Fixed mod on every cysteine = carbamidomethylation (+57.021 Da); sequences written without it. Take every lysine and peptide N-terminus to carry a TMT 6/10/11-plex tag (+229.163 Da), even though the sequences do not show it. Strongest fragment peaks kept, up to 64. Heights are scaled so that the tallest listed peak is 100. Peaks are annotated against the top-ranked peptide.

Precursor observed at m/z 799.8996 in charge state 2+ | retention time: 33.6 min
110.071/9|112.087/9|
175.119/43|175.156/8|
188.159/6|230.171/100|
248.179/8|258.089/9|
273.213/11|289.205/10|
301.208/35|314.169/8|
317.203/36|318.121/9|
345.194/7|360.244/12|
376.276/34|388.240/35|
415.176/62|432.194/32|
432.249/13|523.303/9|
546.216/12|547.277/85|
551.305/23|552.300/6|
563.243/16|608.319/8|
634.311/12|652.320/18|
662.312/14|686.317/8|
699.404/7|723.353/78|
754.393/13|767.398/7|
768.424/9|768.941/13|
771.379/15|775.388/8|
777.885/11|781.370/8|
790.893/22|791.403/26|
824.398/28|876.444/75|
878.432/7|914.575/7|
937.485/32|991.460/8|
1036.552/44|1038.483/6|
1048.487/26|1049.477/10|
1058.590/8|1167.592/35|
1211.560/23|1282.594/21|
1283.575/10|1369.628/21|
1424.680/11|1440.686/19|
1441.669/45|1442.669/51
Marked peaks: y1 +R at 175.119 | y4 +MPC at 563.243 | y5 +V at 662.312 | y7 +TI at 876.444 | y9 +GD at 1048.487 | y10 +Y at 1211.560 | y11 +A at 1282.594 | b1 +S at 317.203 | b2 +A at 388.240 | b3 +Y at 551.305 | b4 +G at 608.319 | b5 +D at 723.353 | b6 +T at 824.398 | b7 +I at 937.485 | b8 +V at 1036.552 | b9 +M at 1167.592 | b11 +PC at 1424.680 | y2-NH3 at 318.121 | y3-NH3 at 415.176 | y4-NH3 at 546.216 | a1 at 289.205 | a2 at 360.244 | a3 at 523.303 | precursor-H2O²⁺ at 790.893 | internal-PC at 258.089 | immonium R-NH3 at 112.087 | whole tag at 230.171
Peptide: SAYGDTIVMPCR
Probability: 99%
Mods: only the fixed ones
Chemical formula: C65[13C]4H112N17[15N]O21S2
Calculated mass: 1597.7795 Da
Error: +3.2 ppm
Intensity explained: 57%
Backbone bonds with an ion: 10 of 11
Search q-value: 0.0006
Taxon: Rattus norvegicus
Measured neutral mass: 1597.785 Da

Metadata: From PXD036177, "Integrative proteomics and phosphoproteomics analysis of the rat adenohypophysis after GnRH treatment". This one is from Rattus norvegicus. The sample: material: adenohypophysis; multiplexed conditions: negative control and GnRH (gonadorelin) treated. Protein cleavage by trypsin. Instrument: Q Exactive HF, HCD.